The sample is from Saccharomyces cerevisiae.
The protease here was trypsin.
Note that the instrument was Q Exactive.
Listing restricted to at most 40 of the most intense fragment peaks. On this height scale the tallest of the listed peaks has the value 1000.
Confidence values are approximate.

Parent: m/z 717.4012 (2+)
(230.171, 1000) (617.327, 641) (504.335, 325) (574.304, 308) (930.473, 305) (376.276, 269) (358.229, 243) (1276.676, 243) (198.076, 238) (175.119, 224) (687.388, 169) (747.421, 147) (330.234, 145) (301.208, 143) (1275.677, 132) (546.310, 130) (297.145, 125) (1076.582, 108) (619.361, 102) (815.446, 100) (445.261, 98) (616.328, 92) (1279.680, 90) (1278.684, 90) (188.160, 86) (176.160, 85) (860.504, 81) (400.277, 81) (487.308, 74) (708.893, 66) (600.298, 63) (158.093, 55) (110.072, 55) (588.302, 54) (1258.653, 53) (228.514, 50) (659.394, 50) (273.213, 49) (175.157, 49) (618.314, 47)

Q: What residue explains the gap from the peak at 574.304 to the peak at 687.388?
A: The observed gap, 113.084, agrees with the residue mass of leucine or isoleucine (L/I), 113.084.

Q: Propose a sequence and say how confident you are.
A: [+229.1629]-QSEIQDQK[+229.1629]
Confidence: 99%

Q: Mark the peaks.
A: {"cleaved tag": 230.171, "y2+": 504.335, "b3+": 574.304, "b6+": 930.473, "y1+": 376.276, "b1+": 358.229, "b4+": 687.388, "y4+": 747.421, "a1+": 330.234, "a3+": 546.310, "y7+": 1076.582, "y3+": 619.361, "b5+": 815.446, "b2+": 445.261, "y5+": 860.504, "y2-NH3+": 487.308, "precursor-NH3++": 708.893, "a4+": 659.394}

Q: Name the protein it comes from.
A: Repressible acid phosphatase (PHO5, P00635), residues 323 to 330.

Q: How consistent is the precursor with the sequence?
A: Error in ppm: -3.4 (calculated m/z 717.4037).

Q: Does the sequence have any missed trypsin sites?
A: None.

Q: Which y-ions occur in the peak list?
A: y1, y2, y3, y4, y5 and y7.